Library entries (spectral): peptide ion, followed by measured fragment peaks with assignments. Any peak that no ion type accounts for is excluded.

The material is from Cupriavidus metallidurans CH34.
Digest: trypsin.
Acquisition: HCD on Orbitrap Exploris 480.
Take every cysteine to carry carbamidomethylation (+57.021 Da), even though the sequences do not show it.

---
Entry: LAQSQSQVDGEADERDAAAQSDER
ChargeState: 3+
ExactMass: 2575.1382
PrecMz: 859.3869
moz: [185.128, 198.087, 200.103, 216.097, 287.133, 304.161, 313.187, 344.159, 382.208, 559.760, 624.284, 717.314, 776.354, 810.346, 847.391, 867.861, 917.396, 972.915, 981.425, 1016.435, 1024.944, 1080.461, 1088.971, 1123.485, 1132.488, 1188.008, 1196.519, 1247.568]
h: [26, 12, 11, 26, 9, 100, 22, 7, 7, 6, 67, 14, 7, 98, 20, 56, 41, 18, 27, 8, 75, 21, 21, 9, 63, 15, 10, 10]
ion: ["b2+", "internal-QS-H2O", "internal-AQ", "internal-QS", "y2-NH3+", "y2+", "b3+", "y6-H2O++", "b4-H2O+", "y10++", "y11++", "y13++", "y7+", "y15++", "y8+", "y16++", "y17++", "y18-NH3++", "y18++", "y19-NH3++", "y19++", "y20-NH3++", "y20++", "y21-H2O++", "y21++", "y22-NH3++", "y22++", "y11+"]
Confidence in the match: firm

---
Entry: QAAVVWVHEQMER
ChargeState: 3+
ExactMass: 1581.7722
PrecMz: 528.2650
moz: [158.093, 159.091, 172.108, 175.119, 286.156, 415.183, 446.238, 451.268, 464.722, 557.761, 563.259, 692.302, 829.362, 928.437, 1114.511]
h: [23, 55, 25, 66, 33, 84, 21, 28, 25, 26, 28, 71, 100, 57, 25]
ion: ["y1-NH3+", "immonium W", "a2+", "y1+", "y2-H2O+", "y6++", "b8++", "b5-H2O+", "y7++", "y8++", "y4+", "y5+", "y6+", "y7+", "y8+"]
Confidence in the match: firm